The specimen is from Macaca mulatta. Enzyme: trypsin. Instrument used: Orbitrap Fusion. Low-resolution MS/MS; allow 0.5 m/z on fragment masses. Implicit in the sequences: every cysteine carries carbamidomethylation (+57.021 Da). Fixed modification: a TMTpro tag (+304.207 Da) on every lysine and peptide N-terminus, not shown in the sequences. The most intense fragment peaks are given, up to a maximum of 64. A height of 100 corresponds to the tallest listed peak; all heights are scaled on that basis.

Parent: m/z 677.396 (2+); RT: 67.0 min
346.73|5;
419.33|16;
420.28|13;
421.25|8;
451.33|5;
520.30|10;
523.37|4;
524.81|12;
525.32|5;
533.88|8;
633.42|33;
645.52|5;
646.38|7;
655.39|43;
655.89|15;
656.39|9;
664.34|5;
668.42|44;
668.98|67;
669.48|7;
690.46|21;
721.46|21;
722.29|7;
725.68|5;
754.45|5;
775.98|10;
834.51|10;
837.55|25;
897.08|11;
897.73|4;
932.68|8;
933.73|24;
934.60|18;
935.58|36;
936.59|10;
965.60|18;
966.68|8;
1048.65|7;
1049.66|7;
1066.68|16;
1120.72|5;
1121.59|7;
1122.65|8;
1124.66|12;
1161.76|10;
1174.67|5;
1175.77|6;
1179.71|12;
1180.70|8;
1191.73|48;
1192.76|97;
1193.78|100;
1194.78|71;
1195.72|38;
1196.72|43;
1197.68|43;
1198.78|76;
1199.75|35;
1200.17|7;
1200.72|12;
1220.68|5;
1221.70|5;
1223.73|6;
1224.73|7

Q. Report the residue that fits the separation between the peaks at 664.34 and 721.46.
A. Delta = 57.12; match: glycine (G) (residue mass 57.02).

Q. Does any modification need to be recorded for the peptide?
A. Negative.

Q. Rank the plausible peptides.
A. NTLGFQTLR (confidence 99%)

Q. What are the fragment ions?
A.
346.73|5 n/a;
419.33|16 b1;
420.28|13 n/a;
421.25|8 n/a;
451.33|5 n/a;
520.30|10 b2;
523.37|4 n/a;
524.81|12 n/a;
525.32|5 n/a;
533.88|8 n/a;
633.42|33 b3;
645.52|5 n/a;
646.38|7 y5-H2O;
655.39|43 n/a;
655.89|15 n/a;
656.39|9 n/a;
664.34|5 y5;
668.42|44 precursor-H2O++;
668.98|67 n/a;
669.48|7 n/a;
690.46|21 b4;
721.46|21 y6;
722.29|7 y6 13C;
725.68|5 n/a;
754.45|5 n/a;
775.98|10 n/a;
834.51|10 y7;
837.55|25 b5;
897.08|11 n/a;
897.73|4 n/a;
932.68|8 n/a;
933.73|24 n/a;
934.60|18 n/a;
935.58|36 y8;
936.59|10 y8 13C;
965.60|18 b6;
966.68|8 b6 13C;
1048.65|7 b7-H2O;
1049.66|7 b7-NH3;
1066.68|16 b7;
1120.72|5 n/a;
1121.59|7 n/a;
1122.65|8 n/a;
1124.66|12 n/a;
1161.76|10 b8-H2O;
1174.67|5 n/a;
1175.77|6 n/a;
1179.71|12 b8;
1180.70|8 b8 13C;
1191.73|48 n/a;
1192.76|97 n/a;
1193.78|100 n/a;
1194.78|71 n/a;
1195.72|38 n/a;
1196.72|43 n/a;
1197.68|43 n/a;
1198.78|76 n/a;
1199.75|35 n/a;
1200.17|7 n/a;
1200.72|12 n/a;
1220.68|5 n/a;
1221.70|5 n/a;
1223.73|6 n/a;
1224.73|7 n/a

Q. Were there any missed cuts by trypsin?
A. It has none.

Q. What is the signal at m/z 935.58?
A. What appears at m/z 935.58 is y8, namely the last 8 residues (TLGFQTLR), charge 1+.

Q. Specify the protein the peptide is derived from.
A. Interleukin-1 receptor type 2 (EGK_05626, A0A8J8XTE9), residues 330 to 338 (shared; other genes: 1).